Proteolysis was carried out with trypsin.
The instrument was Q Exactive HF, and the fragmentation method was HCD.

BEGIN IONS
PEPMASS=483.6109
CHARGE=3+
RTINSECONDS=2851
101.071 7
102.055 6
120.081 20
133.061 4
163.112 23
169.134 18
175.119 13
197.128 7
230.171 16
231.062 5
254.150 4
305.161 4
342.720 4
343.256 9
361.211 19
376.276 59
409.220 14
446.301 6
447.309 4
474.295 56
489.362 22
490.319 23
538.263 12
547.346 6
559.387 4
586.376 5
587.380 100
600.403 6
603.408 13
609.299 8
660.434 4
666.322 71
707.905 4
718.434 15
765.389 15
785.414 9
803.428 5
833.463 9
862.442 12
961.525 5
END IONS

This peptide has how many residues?
It has 11 residues.

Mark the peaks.
175.119: y1
409.220: y3
538.263: y4
609.299: y5
666.322: y6
765.389: y7
862.442: y8
361.211: b1
474.295: b2
587.380: b3
305.161: y2-NH3
446.301: a2
559.387: a3
169.134: int PV-CO
197.128: int PV
254.150: int PVG
102.055: immonium E
120.081: immonium F
230.171: whole tag

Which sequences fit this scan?
[TMT6plex]-MILPVGAESFR
ID confidence: very strong

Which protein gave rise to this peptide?
Gamma-enolase (Eno2, P07323), residues 169 to 179.

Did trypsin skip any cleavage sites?
Zero.